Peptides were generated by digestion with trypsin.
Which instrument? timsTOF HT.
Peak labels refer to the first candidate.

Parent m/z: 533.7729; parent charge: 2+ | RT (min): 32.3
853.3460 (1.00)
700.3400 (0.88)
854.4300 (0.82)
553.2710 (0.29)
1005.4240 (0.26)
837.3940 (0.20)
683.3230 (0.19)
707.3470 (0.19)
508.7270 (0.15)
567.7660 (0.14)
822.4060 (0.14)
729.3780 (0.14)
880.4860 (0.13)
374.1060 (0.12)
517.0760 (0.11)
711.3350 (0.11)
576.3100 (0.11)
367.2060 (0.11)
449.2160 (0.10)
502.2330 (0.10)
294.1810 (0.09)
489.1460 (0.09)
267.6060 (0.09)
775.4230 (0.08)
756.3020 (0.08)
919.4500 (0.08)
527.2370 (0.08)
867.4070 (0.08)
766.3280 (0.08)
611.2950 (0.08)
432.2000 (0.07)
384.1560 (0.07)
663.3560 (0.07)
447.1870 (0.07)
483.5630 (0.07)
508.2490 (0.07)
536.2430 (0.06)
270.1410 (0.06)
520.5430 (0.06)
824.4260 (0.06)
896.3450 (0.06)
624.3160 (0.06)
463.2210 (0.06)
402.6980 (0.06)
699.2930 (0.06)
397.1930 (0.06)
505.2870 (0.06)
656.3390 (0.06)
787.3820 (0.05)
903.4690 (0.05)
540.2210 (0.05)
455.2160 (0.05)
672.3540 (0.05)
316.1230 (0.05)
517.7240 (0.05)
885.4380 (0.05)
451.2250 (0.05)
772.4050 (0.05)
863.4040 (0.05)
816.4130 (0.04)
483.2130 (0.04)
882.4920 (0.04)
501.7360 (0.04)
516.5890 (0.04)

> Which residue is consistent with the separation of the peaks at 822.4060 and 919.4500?
Difference 97.0440, in line with proline (P) (residue mass 97.0528).

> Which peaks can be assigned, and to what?
270.1410  y(3)
536.2430  b(5)-NH3
553.2710  b(5)
683.3230  b(6)-NH3
700.3400  b(6)
822.4060  y(8)
837.3940  b(8)-NH3
919.4500  y(9)

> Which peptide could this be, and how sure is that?
FPPPNFPGPP - 0.99

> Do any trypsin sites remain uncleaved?
No missed cleavages.

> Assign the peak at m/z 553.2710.
That's b(5) at m/z 553.2710, in other words the first 5 residues (FPPPN), charge 1+.

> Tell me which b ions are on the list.
b5 and b6.